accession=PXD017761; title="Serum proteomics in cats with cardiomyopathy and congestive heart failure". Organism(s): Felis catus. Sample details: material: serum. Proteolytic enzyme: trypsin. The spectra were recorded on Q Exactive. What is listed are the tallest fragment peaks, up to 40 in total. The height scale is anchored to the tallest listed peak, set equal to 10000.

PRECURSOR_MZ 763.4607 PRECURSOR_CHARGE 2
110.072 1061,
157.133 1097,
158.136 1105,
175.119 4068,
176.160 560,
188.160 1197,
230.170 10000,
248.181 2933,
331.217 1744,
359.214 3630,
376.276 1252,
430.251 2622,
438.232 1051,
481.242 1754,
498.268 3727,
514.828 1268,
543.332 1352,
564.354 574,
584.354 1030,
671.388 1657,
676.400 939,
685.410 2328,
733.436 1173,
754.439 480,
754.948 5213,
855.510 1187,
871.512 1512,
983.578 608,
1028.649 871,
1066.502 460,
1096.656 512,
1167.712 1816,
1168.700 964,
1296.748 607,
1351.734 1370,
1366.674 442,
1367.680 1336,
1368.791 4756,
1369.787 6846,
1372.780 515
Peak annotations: 175.12 y1 +R; 498.27 y4 +PPE; 855.51 y5 +K(+229.16); 983.58 y6 +Q; 1096.66 y7 +I; 1167.71 y8 +A; 584.35 y8²⁺; 359.21 b1 +(+229.16)-E; 430.25 b2 +A; 543.33 b3 +I; 671.39 b4 +Q; 1028.65 b5 +K(+229.16); 514.83 b5²⁺; 676.40 b8²⁺ +PPE; 481.24 y4-NH3; 331.22 a1; 754.44 parent-H2O²⁺; 754.95 parent-NH3²⁺; 230.17 whole tag
Rank 1: (+229.16)-EAIQK(+229.16)PPER, 99%
Mods: a TMT 6/10/11-plex tag on the N-terminus and a TMT 6/10/11-plex tag on K5
Precursor error: +2.5 ppm
Intensity explained: 57%
Observed mass: 1524.907 Da